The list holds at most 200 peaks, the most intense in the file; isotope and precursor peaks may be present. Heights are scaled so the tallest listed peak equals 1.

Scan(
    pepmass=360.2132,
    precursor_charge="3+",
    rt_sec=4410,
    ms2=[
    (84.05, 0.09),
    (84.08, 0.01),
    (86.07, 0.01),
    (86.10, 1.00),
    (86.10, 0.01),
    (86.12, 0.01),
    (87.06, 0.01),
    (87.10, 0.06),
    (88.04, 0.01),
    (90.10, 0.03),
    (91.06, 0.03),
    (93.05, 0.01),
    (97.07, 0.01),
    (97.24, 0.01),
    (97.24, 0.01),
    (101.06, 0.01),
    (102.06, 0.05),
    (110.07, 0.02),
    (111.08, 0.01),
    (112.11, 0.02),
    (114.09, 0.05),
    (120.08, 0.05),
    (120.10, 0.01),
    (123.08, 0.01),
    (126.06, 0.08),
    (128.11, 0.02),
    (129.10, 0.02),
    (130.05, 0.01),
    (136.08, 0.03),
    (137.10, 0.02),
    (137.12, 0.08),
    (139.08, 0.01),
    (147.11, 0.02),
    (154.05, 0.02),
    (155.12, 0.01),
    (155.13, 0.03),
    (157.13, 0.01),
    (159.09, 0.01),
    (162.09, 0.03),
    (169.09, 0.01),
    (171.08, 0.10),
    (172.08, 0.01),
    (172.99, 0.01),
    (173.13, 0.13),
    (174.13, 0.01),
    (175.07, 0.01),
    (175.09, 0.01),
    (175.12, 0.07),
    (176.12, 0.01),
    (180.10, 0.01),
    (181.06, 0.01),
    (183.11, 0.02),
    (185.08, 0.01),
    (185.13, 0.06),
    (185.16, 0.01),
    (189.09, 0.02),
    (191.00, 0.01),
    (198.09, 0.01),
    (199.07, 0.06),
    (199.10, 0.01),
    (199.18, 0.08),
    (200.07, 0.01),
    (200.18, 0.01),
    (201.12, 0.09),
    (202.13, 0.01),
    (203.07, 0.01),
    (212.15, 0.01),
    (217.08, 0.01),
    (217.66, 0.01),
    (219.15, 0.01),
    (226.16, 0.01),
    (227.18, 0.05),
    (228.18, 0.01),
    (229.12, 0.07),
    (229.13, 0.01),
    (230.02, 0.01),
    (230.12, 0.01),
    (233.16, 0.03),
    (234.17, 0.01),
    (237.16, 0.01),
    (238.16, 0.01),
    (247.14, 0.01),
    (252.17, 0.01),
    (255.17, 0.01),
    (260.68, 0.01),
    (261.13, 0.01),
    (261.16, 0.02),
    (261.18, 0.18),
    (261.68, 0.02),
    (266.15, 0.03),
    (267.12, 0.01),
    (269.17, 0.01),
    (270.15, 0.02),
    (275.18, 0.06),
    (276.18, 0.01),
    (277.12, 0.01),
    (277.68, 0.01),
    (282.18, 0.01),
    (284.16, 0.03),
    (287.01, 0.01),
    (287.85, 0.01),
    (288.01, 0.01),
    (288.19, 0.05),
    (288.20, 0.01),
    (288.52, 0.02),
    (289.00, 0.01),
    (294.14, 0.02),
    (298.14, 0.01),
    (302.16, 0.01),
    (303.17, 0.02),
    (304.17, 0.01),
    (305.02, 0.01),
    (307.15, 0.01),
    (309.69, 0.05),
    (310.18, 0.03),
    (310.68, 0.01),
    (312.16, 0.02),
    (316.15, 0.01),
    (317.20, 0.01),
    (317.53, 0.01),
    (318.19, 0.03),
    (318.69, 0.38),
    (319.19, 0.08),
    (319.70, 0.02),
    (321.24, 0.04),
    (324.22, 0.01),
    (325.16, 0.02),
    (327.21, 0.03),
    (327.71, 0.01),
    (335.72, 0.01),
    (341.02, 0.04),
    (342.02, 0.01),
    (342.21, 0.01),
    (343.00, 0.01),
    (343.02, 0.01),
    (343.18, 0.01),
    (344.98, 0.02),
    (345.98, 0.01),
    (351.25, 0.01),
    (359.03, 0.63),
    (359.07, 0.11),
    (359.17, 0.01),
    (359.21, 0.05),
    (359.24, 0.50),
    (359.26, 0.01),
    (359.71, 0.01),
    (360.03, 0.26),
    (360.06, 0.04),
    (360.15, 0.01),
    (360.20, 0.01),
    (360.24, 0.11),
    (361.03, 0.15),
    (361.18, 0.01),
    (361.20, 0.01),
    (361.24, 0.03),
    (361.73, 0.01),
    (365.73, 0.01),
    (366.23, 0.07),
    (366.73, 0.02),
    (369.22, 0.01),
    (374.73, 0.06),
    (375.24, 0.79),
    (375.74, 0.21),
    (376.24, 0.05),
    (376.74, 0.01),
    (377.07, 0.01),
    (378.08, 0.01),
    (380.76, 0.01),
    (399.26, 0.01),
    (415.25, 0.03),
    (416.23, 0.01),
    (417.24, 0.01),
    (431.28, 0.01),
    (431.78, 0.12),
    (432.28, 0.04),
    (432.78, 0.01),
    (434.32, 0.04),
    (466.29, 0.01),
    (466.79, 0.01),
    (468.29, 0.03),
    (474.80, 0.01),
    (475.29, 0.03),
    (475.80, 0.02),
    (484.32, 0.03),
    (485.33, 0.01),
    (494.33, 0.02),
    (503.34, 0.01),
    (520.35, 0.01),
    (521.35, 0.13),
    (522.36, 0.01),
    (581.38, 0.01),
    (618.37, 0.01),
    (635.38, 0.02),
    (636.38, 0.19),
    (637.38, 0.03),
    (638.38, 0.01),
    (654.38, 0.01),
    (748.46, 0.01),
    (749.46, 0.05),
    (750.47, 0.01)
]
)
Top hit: ESILDSLK(+8.01)R(+10.01) (99%)
Formula: C33[13C]12H81N7[15N]6O16
Calculated monoisotopic mass: 1077.6149 Da
Mass error: +2.7 ppm
Source protein: Adenosylhomocysteinase-like 1 (AhcyL1, Q9VZX9)
Position in protein: 286-294
Peak annotations: imm(E-H2O) 84.05; imm(L/I) 86.10; imm(D) 88.04; a1 102.06; SI-CO internal 173.13; SI-CO internal iso1 174.13; DS-CO internal 175.07; SI-H2O internal 183.11; y1 185.13; a2 189.09; b2-H2O 199.07; IL-CO internal 199.18; b2-H2O iso1 200.07; IL-CO internal iso1 200.18; SI internal 201.12; SI internal iso1 202.13; DS internal 203.07; b2 217.08; y3^2 217.66; IL internal 227.18; IL internal iso1 228.18; LD internal 229.12; LD internal iso1 230.12; y4-H2O^2 252.17; y4^2 261.18; y4^2 iso1 261.68; y7^3 288.19; y7^3 iso1 288.52; LDS-H2O internal 298.14; y5-H2O^2 309.69; y5-NH3^2 310.18; y5-NH3^2 iso1 310.68; b3-H2O 312.16; LDS internal 316.15; y8^3 317.20; y8^3 iso1 317.53; y5^2 318.69; y5^2 iso1 319.19; y5^2 iso2 319.70; y2 321.24; y6-H2O^2 366.23; y6-H2O^2 iso1 366.73; y6^2 375.24; y6^2 iso1 375.74; y6^2 iso2 376.24; y6^2 iso3 376.74; y7^2 431.78; y7^2 iso1 432.28; y7^2 iso2 432.78; y3 434.32; y8-H2O^2 466.29; y8-H2O^2 iso1 466.79; y8^2 475.29; y8^2 iso1 475.80; y4-H2O 503.34; y4 521.35; y4 iso1 522.36; y5-H2O 618.37; y5 636.38; y5 iso1 637.38; y5 iso2 638.38; y6 749.46; y6 iso1 750.47

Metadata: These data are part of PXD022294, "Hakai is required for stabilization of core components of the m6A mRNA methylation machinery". The material is from Drosophila melanogaster. Experimental condition: strain: S2R+; material: cells; silac mix: Hakai knockdown (heavy) vs lacZ control knockdown (light), forward. Proteins were digested with trypsin. Note that the data were acquired on Q Exactive Plus with HCD fragmentation.